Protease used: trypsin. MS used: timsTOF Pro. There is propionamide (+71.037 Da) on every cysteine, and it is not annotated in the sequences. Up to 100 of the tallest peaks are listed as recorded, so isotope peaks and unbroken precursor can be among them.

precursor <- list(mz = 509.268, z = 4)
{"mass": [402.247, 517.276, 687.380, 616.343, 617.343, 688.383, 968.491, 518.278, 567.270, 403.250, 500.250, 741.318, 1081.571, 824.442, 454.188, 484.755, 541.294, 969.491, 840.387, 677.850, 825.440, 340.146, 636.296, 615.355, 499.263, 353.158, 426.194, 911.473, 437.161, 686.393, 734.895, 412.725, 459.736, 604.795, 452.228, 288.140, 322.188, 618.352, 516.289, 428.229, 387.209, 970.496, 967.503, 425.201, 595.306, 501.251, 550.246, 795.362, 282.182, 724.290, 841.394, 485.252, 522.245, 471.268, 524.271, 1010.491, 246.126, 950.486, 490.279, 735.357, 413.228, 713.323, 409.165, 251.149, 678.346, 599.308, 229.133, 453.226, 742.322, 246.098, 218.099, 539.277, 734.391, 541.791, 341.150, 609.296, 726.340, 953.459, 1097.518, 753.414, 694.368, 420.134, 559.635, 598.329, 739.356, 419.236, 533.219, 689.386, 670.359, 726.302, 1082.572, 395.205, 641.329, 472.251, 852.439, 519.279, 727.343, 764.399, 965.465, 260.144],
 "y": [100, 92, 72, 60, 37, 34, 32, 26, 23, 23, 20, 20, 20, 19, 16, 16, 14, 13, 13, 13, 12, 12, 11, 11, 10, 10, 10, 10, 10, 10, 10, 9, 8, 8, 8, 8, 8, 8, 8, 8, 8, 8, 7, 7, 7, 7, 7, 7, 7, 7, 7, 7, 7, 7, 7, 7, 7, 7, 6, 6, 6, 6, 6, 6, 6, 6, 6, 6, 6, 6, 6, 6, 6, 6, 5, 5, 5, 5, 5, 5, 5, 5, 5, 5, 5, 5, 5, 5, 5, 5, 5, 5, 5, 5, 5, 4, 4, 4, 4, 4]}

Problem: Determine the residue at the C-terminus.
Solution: Arginine, R.

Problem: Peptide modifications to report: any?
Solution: Yes. Modification entry: deamidation on N15.

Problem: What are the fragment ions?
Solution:
402.25	y4
517.28	y5
616.34	y6
687.38	y7
824.44	y8
412.73	y8^2
911.47	y9
968.49	y10
484.76	y10^2
1081.57	y11
541.29	y11^2
677.85	y13^2
452.23	y13^3
734.39	y14^2
567.27	b5
953.46	b8
229.13	y2-NH3
500.25	y5-NH3
599.31	y6-NH3
670.36	y7-NH3
950.49	y10-H2O
550.25	b5-NH3
539.28	a5
251.15	internal HL
260.14	internal LC-CO
288.14	internal LC
322.19	internal AHL
340.15	internal MAH
353.16	internal GSHA
387.21	internal LCV
395.21	internal IGSH
425.20	internal HLC
453.23	internal MAHL
454.19	internal NMAH
341.15	internal MAH M+1
403.25	y4 M+1
413.23	y8^2 M+1
501.25	y5-NH3 M+1
518.28	y5 M+1
519.28	y5 M+2
541.79	y11^2 M+1
617.34	y6 M+1
678.35	y13^2 M+1
688.38	y7 M+1
689.39	y7 M+2
734.90	y14^2 M+1
825.44	y8 M+1
969.49	y10 M+1
970.50	y10 M+2
1082.57	y11 M+1

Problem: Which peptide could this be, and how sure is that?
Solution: INMAHLCVIGSHAVN(+0.98)GVAR
Chance of being right: 99%

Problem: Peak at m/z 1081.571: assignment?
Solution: Ion: y11. m/z: 1081.571. Corresponds to the last 11 residues (IGSHAVNGVAR), charge 1+.

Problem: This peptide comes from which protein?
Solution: Glycogen phosphorylase, brain form (PYGB, P11216), residues 440 to 458.

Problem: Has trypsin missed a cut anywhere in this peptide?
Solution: Count: 0.